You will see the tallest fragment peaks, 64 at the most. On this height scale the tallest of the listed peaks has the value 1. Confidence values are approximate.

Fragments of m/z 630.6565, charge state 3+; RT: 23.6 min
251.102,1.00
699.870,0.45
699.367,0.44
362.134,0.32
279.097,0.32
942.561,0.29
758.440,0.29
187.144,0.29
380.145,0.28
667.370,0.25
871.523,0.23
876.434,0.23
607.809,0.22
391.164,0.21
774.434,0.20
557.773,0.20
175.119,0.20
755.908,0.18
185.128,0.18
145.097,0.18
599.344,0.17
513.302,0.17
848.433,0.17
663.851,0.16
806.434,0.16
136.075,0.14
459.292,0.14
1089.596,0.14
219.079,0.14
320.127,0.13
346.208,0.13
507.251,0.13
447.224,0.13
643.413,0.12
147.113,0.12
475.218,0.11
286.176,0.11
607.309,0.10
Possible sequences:
1. DYTIALVTHNM(+15.99)QQAIR, very high
Modified residues: oxidation on M11; Intensity explained: 61%; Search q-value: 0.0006; Order taken from the database: D1-Y2, N10-I15
Fragment ions: 136.075 = imm Y, 175.119 = y1, 185.128 = internal IA, 251.102 = a2, 279.097 = b2, 286.176 = internal TIA, 362.134 = b3-H2O, 380.145 = b3, 475.218 = b4-H2O, 507.251 = y8^2, 557.773 = y9^2, 607.309 = y10^2, 663.851 = y11^2, 667.370 = y12-CH4SO^2, 699.367 = y12^2, 699.870 = y12^2 M+1, 755.908 = y13^2, 774.434 = y14-CH4SO^2, 806.434 = y14^2, 876.434 = y7
Likely interfering peptide: TAM(+15.99)AIDAIIAQK, charge 2, m/z 631.34; its peaks: 147.113 = y1, 320.127 = b3, 346.208 = y3, 391.164 = b4, 459.292 = y4, 643.413 = y6, 758.440 = y7, 871.523 = y8, 942.561 = y9, 1089.596 = y10

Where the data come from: Sample details: material: biological traces on historical clothing; extract: SDS-PAGE single band, trypsin digest. Proteolysis: trypsin. Spectra from Orbitrap Astral.